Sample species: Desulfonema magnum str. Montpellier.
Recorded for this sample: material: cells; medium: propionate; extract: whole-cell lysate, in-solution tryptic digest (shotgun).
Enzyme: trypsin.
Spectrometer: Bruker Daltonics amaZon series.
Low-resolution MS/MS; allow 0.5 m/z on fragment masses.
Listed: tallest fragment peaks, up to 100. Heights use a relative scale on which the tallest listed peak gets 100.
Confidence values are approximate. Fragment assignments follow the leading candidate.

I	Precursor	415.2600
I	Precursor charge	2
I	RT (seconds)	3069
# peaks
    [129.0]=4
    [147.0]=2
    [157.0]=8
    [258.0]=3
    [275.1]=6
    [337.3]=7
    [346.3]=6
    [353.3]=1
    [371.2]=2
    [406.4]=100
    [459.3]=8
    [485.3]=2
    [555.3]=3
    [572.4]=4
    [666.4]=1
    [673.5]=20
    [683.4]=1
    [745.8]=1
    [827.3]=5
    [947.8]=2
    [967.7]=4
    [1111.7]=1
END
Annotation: 147.0 y1, 157.0 b2, 275.1 y3, 337.3 y7^2+, 346.3 y4, 353.3 b4-18, 371.2 b4, 406.4 precursor-18^2+, 459.3 y5, 572.4 y6, 673.5 y7, 683.4 b8
Suggested sequence: GVTILAGAK
Confidence in the match: confident
Other contenders: none
Modifications: none
Molecular formula: C37H68N10O11
Precursor error: -1.8 ppm
Intensity explained: 86%
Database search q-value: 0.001
Taxon: Desulfonema magnum
Neutral mass: 828.505 Da